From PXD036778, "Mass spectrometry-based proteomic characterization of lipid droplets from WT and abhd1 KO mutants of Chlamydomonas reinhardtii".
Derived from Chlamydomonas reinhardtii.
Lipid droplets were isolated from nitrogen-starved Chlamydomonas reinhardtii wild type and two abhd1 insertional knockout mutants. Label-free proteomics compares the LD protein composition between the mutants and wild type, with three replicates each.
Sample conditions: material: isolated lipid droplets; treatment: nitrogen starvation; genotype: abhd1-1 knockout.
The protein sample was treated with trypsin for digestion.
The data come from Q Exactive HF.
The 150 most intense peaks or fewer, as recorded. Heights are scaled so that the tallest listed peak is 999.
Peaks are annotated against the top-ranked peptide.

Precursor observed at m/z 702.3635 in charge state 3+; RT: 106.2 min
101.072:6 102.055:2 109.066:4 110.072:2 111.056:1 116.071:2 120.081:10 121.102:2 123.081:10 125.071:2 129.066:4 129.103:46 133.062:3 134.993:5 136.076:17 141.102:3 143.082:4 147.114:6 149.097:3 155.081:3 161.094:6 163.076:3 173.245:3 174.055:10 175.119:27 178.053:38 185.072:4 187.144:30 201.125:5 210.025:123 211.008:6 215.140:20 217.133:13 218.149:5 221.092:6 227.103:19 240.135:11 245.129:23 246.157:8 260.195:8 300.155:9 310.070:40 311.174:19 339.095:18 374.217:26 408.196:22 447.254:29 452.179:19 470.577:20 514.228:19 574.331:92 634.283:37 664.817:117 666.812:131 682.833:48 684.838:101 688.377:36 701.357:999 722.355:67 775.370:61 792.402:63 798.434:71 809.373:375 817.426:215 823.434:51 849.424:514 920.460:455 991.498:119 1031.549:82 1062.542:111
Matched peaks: y1 +R 175.119, y2 +A 246.157, y3 +Q 374.217, y5 +SL 574.331, y6 +W(diox) 792.402, y7 +G 849.424, y8 +A 920.460, y9 +A 991.498, y10 +A 1062.542, y6-NH3 775.370, AG internal 129.066, AA internal 143.082, SL internal 201.125, PF-CO internal 217.133, PE internal 227.103, PAA internal 240.135, PF internal 245.129, PAAA internal 311.174, PFY internal 408.196, Q immonium 101.072, E immonium 102.055, F immonium 120.081, Y immonium 136.076
Match: LKPFYPEPAAAAGW(diox)SLQAR - good
PTMs: dioxidation on W14; Chemical formula: C98H145N25O27; Calculated mass: 2104.0742 Da; Explained intensity: 36%; Bonds covered: 9 of 18; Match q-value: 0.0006; Species: Chlamydomonas reinhardtii